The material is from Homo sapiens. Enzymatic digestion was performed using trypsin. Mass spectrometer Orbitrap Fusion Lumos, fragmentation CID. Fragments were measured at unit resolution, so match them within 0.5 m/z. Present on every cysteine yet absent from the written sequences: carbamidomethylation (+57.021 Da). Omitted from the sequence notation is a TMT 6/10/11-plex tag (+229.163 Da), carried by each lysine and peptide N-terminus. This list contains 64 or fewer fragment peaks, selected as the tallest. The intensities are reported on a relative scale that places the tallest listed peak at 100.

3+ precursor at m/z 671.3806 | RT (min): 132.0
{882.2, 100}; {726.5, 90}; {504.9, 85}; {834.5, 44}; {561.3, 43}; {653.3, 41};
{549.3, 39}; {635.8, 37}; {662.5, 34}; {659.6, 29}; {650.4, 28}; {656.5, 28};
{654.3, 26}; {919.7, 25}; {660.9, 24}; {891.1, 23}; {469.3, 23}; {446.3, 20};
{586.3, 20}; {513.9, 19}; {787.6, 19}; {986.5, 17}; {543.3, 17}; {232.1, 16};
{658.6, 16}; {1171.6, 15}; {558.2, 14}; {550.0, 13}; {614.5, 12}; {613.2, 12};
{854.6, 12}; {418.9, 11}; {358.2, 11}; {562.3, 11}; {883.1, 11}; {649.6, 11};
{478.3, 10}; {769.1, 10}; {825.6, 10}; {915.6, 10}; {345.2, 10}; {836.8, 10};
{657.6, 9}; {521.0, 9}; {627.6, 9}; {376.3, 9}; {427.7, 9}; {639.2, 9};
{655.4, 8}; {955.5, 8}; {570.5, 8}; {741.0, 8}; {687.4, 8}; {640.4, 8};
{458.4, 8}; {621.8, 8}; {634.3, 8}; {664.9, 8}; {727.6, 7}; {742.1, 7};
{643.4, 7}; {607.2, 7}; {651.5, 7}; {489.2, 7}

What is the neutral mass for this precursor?
Neutral mass = 3 × (m/z − 1.00728) = 2011.120 Da.

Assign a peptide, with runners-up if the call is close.
QPGAASLTAAQLLDTLGR - near certain, 99%

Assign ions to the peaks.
[(232.1, "y(2)"), (345.2, "y(3)"), (358.2, "b(1)"), (446.3, "y(4)"), (458.4, "y(8)^2"), (504.9, "b(9)-H2O^2"), (513.9, "b(9)^2"), (543.3, "y(5)-H2O"), (549.3, "b(10)^2"), (561.3, "y(5)"), (562.3, "y(5)+i"), (627.6, "y(12)-H2O^2"), (726.5, "b(13)^2"), (787.6, "y(7)"), (825.6, "b(15)-H2O^2"), (834.5, "b(15)^2"), (854.6, "b(7)"), (882.2, "b(16)-H2O^2"), (891.1, "b(16)^2"), (915.6, "y(8)"), (919.7, "b(17)^2"), (955.5, "b(8)"), (986.5, "y(9)")]

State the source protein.
Protein FAM83H (FAM83H, Q6ZRV2), residues 808 to 825.

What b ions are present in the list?
b1, b7, b8, b9, b10, b13, b15, b16 and b17.

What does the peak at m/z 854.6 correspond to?
m/z 854.6 is b(7): the first 7 residues (QPGAASL), charge 1+.